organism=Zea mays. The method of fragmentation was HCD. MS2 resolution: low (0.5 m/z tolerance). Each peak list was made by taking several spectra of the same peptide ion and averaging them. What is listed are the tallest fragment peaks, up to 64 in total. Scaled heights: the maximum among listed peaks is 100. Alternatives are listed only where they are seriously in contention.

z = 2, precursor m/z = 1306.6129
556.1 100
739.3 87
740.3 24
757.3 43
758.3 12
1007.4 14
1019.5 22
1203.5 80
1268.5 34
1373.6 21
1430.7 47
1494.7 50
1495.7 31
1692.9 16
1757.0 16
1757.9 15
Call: [+42.0106]-AVDEVNSVYVGGLPYEANEEM[+15.9949]LR [strong]
Elemental formula: C113H174N28O41S
Order not fixed by the main ion series: A1-V5, N6-S7, G11-Y15, E16-R23
Interpreted peaks: [(556.1, "b5"), (739.3, "b7-H2O"), (757.3, "b7"), (758.3, "b7 M+1"), (1007.4, "y8"), (1019.5, "b9"), (1494.7, "y13"), (1495.7, "y13 M+1"), (1757.0, "y15"), (1757.9, "y15 M+1")]